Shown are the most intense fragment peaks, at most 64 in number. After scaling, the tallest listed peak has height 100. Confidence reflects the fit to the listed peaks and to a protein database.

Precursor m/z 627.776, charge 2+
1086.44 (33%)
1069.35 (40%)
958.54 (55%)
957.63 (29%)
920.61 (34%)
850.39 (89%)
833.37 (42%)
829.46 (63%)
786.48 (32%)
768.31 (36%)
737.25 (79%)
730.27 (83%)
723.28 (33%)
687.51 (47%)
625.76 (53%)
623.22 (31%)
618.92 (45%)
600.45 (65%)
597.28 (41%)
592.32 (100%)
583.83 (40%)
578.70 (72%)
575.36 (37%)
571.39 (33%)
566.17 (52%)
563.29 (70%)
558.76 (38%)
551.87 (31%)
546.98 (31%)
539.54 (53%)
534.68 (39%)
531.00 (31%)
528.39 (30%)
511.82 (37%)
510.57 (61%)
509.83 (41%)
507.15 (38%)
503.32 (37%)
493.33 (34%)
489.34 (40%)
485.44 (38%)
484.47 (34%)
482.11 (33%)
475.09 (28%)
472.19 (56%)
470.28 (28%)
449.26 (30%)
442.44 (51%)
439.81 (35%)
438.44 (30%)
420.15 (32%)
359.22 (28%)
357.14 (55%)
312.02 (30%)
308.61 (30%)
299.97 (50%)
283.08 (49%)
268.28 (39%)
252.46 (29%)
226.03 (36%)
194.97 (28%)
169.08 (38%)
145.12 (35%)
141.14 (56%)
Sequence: APQEVEEDDGR(+10.01) [near certain]
Mods: a heavy SILAC label on R11; Intensity explained: 21%; Cleavages seen: 7 of 10; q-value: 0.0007; Protein match: Transforming acidic coiled-coil-containing protein 3 (TACC3, Q9Y6A5); Measured neutral mass: 1253.537 Da; Order taken from the database: D9-R11
Ion assignments: y3 357.14; y4 472.19; y6 730.27; y7 829.46; y8 958.54; y9 1086.44; y10++ 592.32; b2 169.08; a2 141.14; parent-H2O++ 618.92

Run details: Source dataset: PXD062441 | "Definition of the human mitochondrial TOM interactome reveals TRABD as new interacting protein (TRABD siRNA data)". Material from Homo sapiens was analysed. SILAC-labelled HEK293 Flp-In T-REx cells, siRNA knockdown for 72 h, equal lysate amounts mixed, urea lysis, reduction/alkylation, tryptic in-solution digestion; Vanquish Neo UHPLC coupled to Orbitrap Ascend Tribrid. Sample details: strain: HEK293 Flp-In T-REx; material: whole cell lysate; medium: SILAC DMEM high glucose with 10% dialyzed FBS; time: 72 h after siRNA transfection; silac mix: TRABD siRNA versus non-targeting siRNA. Enzyme used for proteolysis: trypsin. The peptide ions were fragmented by HCD; the mass spectrometer was Orbitrap Ascend. MS2 resolution: low (0.5 m/z tolerance).